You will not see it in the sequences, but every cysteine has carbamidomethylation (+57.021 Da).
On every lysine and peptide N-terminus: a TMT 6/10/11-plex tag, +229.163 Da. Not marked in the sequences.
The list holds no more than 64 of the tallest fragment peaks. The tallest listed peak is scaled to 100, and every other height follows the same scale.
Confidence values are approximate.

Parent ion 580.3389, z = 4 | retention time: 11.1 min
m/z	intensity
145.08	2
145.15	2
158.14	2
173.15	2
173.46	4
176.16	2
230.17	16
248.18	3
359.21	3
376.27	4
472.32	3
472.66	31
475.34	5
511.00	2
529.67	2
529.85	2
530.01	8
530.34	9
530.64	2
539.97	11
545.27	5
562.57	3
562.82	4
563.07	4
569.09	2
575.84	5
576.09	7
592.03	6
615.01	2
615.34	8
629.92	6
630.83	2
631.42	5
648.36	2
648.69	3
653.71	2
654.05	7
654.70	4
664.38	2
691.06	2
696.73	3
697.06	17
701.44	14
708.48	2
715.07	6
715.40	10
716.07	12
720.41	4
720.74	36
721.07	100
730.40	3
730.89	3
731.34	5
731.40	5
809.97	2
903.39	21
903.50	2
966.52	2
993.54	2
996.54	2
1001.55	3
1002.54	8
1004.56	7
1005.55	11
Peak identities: y1+ +K 376.27; y2+ +V 475.34; y4+ +PE 701.44; y5++ +K 529.85; y6++ +K 708.48; y6+++ 472.66; y7+++ +D 511.00; y8+++ +G 530.01; y10+++ +GE 592.03; y12+++ +GE 654.05; b1+ +E 359.21; b3+ +GE 545.27; b5+ +GE 731.34; b7+ +GD 903.39; b8++ +K 630.83; b9+++ +K 539.97; b11+++ +PE 615.34; b12+++ +V 648.36; precursor-H2O++++ 575.84; precursor-NH3++++ 576.09; intact tag 230.17; y8+++ iso1 530.34; b12+++ iso1 648.69
Plausible peptides:
1. EGEGEGDKKPEVK, very high, 99%
PTMs: only the fixed ones; Error: -1.5 ppm; Bond coverage: 9 of 12; Protein match: Polyadenylate-binding protein (CTHT_0042990, G0SAP2); Observed mass: 2317.326 Da; Stretches of unproven order: G2-E3, G4-E5, P10-E11

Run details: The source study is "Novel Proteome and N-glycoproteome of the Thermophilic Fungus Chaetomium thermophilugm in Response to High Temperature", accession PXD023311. Organism: Thermochaetoides thermophila. Sample details: strain: CGMCC 3.17990; material: mycelium; medium: CCM medium; time: 3 days growth; temperature: 30, 50 and 55 °C mixed in one TMT set; fraction: 6. The proteins were cleaved with trypsin. Setup: Q Exactive Plus, HCD.